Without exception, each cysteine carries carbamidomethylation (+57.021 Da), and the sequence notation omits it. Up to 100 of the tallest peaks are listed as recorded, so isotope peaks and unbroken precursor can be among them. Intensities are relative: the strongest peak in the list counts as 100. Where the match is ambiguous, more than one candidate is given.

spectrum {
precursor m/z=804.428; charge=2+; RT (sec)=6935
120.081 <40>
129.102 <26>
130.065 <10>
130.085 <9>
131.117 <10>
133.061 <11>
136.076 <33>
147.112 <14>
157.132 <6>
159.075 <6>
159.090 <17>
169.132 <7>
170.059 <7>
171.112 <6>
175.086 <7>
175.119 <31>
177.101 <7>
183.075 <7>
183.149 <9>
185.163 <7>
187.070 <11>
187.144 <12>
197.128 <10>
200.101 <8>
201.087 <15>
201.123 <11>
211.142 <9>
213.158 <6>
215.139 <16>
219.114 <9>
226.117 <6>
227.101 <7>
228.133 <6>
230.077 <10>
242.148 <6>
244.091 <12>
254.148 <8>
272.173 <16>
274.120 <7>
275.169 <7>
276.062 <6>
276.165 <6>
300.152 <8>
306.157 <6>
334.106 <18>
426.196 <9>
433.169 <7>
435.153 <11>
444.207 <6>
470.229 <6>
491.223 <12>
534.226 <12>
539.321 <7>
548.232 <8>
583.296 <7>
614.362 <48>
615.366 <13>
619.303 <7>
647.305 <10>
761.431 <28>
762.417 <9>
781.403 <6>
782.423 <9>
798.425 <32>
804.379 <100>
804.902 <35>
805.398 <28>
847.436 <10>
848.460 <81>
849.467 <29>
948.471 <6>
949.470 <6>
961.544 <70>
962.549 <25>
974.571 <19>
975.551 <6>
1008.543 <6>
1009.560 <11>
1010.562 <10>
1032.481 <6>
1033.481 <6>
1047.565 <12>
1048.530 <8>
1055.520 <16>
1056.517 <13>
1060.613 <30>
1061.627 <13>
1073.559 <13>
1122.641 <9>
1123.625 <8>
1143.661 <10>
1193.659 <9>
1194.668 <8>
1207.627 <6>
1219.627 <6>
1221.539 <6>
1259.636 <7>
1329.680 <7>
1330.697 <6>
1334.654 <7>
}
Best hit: ITGEM[Oxidation]VLSFPAGITR (0.99)
Modified residues: oxidation on M5
Molecular formula: C71H118N18O22S
Monoisotopic mass: 1606.8389 Da
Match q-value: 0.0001
Order not fixed by the main ion series: I1-T2, G3-M5, P10-I13
Peak identities: 175.119: y1; 276.165: y2; 614.362: y6; 761.431: y7; 848.460: y8; 961.544: y9; 1060.613: y10; 215.139: b2; 548.232: b5; 647.305: b6; 197.128: b2-H2O; 254.148: b3-H2O; 187.144: a2; 226.117: int. PAG; 242.148: int. AGI; 334.106: int. GEM[Oxidation]; 435.153: int. TGEM[Oxidation]; 120.081: imm F; 615.366: y6 13C; 849.467: y8 13C; 962.549: y9 13C

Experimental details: This sample is of Mus musculus origin. Experimental condition: material: whole brain; genotype: microglia-specific Grb2 knockout (Cx3cr1-Cre Grb2 fl/fl); health: hydrocephalus. Protein digestion was performed with trypsin. Recorded with HCD fragmentation (instrument: Q Exactive Plus).